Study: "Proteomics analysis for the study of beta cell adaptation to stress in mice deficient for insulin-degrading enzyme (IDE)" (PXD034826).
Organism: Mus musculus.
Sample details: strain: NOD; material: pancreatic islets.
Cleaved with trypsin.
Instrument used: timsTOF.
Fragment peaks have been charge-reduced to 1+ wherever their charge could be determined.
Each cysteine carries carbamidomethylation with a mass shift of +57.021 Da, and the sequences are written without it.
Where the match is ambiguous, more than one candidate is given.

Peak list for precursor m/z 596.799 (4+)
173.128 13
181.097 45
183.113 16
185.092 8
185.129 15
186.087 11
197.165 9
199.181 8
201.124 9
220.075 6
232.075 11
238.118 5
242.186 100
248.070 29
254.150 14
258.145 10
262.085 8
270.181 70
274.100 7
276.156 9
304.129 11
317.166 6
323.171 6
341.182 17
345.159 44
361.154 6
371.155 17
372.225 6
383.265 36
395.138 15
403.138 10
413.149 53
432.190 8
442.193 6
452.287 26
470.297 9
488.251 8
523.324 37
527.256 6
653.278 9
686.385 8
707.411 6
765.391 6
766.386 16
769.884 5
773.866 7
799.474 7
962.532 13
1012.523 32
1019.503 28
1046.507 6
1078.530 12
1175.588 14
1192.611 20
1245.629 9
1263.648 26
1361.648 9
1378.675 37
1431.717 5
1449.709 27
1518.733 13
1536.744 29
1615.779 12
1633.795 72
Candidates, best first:
#1 VAGANFYIVGRDPAGMPHPETGK - 25%
Labelled peaks: 765.391 y7, 1245.629 b12-H2O, 1263.648 b12, 1431.717 b14, 1449.709 y14